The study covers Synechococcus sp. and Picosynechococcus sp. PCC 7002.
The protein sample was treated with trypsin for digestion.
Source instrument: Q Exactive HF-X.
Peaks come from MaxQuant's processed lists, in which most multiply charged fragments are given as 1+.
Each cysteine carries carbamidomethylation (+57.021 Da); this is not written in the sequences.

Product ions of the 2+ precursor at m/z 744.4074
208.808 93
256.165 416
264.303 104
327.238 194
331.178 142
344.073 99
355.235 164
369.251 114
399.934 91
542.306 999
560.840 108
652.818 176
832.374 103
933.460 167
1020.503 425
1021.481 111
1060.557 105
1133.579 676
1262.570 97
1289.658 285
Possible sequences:
1. VVGVISTNLTEEAR: 90%
Formula: C63H110N18O23 | Calculated monoisotopic mass: 1486.7991 Da | Share of listed intensity explained: 52% | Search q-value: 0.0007 | Neutral mass: 1486.800 Da
Ion assignments:
208.808 93 unassigned
256.165 416 b3
264.303 104 unassigned
327.238 194 a4
331.178 142 unassigned
344.073 99 unassigned
355.235 164 b4
369.251 114 internal-VGVI
399.934 91 unassigned
542.306 999 unassigned
560.840 108 unassigned
652.818 176 unassigned
832.374 103 unassigned
933.460 167 y8
1020.503 425 y9
1021.481 111 unassigned
1060.557 105 unassigned
1133.579 676 y10
1262.570 97 unassigned
1289.658 285 y12